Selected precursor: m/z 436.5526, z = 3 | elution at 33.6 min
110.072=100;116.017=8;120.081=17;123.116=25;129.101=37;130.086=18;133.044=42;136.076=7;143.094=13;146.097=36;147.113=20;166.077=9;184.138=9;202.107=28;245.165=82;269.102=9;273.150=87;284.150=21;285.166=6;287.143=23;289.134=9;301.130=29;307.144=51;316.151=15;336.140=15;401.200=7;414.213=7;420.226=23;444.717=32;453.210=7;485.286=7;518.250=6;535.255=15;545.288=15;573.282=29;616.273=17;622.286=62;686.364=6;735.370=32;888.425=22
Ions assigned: y1 = 147.113, y2 = 307.144, y3 = 420.226, y4 = 535.255, y5 = 622.286, y6 = 735.370, y8^2 = 518.250, b4 = 573.282, b4^2 = 287.143, b5 = 686.364, b7 = 888.425, b7^2 = 444.717, y1-H2O = 129.101, y1-NH3 = 130.086, y2-H2O = 289.134, y3-NH3^2 = 202.107, a1 = 146.097, a2 = 245.165, a4 = 545.288, int(YH) = 301.130, int(LSD) = 316.151, int(YHL) = 414.213, int(HLSD) = 453.210, immonium H = 110.072, immonium F = 120.081, immonium C(cam) = 133.044, immonium Y = 136.076
Candidates, best first:
1. [Delta:H(2)C(2)]-FVYHLSDLC[Carbamidomethyl]K 85%
Error: -1.5 ppm; Matched intensity: 77%; Cleavages seen: 7 of 9; Source protein: Immunoglobulin J chain (JCHAIN, P01591); Stretches of unproven order: F1-V2, Y3-H4

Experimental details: Organism: Homo sapiens. The sample: material: amniotic fluid. Enzyme: trypsin. Tandem mass spectra were obtained on Orbitrap Exploris 480.